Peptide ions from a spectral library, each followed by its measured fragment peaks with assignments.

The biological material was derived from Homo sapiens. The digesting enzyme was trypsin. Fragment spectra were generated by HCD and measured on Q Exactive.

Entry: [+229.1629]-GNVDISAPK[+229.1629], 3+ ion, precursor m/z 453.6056
120.081	28	?
175.119	48	?
176.159	25	?
183.113	40	internal IS-H2O
201.124	39	internal IS
230.170	332	whole tag
237.168	244	y2²⁺
248.180	305	?
287.191	28	b1
298.140	27	?
343.254	28	?
372.546	27	?
373.239	28	a2
376.275	462	y1
381.877	31	?
383.747	49	?
397.745	72	?
401.234	310	b2
456.338	24	?
467.790	40	?
472.304	105	a3
473.328	735	y2
481.771	26	?
500.302	232	b3
503.282	64	?
503.783	605	?
543.346	29	?
544.368	52	y3
556.809	25	?
558.314	37	?
614.327	39	?
615.329	999	b4
631.396	80	y4
700.417	30	a5
728.413	73	b5
759.387	31	?
797.434	176	b6-H2O
815.448	25	b6
849.436	24	?
1006.557	52	?
Estimated probability: 0.99

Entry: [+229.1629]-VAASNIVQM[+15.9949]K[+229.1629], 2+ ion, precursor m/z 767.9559
188.159	29	?
230.170	545	whole tag
246.155	56	?
248.180	33	?
301.244	209	a1
329.239	226	b1
372.280	45	a2
376.275	126	y1
400.275	168	b2
459.312	117	y2-CH4SO
471.313	116	b3
558.345	61	b4
570.345	38	?
587.372	175	y3-CH4SO
644.394	36	a5
651.371	36	y3
672.387	207	b5
686.440	134	y4-CH4SO
693.428	45	?
727.440	52	?
735.453	43	?
735.955	999	precursor-CH4SO²⁺
750.436	33	y4
757.477	43	a6
760.443	43	?
785.471	184	b6
799.522	32	y5-CH4SO
884.538	151	b7
913.565	32	y6-CH4SO
1000.596	78	y7-CH4SO
1012.600	72	b8
1071.637	62	y8-CH4SO
1142.668	125	y9-CH4SO
1206.679	29	y9
1312.769	62	?
1313.775	98	?
1316.786	105	?
1376.753	32	?
1377.764	32	?
1378.761	36	?
Estimated probability: 0.99

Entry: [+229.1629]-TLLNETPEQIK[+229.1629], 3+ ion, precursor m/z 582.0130
120.081	106	?
175.119	73	?
176.159	47	?
197.129	45	?
199.108	239	internal TP
226.082	58	internal NE-H2O
227.102	270	internal PE
230.170	471	whole tag
240.097	42	?
244.093	58	internal NE
244.129	52	?
248.180	236	?
300.207	98	?
303.223	58	a1
331.218	267	b1
355.161	214	internal PEQ
376.275	999	y1
416.307	83	a2
422.259	88	y5²⁺
426.290	49	b2-H2O
444.301	581	b2
475.344	67	?
489.359	482	y2
529.391	59	a3
557.385	459	b3
574.411	72	?
600.391	242	y3-NH3
617.418	402	y3
643.433	73	a4
671.428	567	b4
711.422	46	?
728.448	74	y4-H2O
746.461	230	y4
772.477	201	a5
800.471	503	b5
843.512	324	y5
857.492	76	?
873.525	92	a6
883.507	59	b6-H2O
901.519	158	b6
Estimated probability: 0.99